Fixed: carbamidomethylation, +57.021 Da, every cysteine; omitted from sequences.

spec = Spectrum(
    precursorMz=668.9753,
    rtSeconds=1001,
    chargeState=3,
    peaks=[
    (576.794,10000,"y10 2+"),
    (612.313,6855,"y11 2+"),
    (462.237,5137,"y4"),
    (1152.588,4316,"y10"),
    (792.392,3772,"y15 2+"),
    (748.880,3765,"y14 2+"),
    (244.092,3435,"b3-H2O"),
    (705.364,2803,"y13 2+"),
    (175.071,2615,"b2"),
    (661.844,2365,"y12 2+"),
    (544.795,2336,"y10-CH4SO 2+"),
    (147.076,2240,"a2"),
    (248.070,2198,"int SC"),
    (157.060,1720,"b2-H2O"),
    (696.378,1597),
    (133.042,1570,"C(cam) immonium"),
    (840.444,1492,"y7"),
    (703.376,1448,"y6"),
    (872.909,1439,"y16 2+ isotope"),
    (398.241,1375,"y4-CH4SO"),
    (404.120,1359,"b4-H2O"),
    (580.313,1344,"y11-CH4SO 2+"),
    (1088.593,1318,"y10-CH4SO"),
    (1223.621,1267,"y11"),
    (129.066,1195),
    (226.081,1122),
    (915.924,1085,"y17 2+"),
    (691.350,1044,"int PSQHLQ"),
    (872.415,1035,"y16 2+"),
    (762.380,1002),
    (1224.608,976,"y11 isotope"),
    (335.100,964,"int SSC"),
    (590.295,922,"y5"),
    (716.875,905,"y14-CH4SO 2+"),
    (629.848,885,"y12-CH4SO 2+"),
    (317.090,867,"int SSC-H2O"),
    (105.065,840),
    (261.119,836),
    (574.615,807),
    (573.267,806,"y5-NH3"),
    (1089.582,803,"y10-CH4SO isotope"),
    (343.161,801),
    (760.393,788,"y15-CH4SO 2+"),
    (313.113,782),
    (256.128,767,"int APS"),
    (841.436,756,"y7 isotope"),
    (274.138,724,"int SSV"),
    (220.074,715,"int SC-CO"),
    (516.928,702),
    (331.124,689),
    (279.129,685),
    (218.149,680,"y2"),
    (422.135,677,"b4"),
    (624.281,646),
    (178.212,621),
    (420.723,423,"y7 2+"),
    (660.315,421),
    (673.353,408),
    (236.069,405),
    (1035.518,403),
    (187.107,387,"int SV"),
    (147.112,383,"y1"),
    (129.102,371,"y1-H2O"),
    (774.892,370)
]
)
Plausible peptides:
1. SSSCSSSVAPSQHLQPM[+15.9949]AK	almost certain, 99%
Chemical formula: C80H133N25O31S2
Theoretical neutral mass: 2003.9041 Da
Error: -0.0 ppm
Intensity explained: 85%
Cleavages seen: 14 of 18
Neutral mass: 2003.904 Da
Cleavage: one end was not made by the enzyme

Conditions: Sample details: run type: standard; material: synthetic tryptic peptide pool. Mass spectrometer Orbitrap Fusion ETD, fragmentation HCD. Material: synthetic peptides.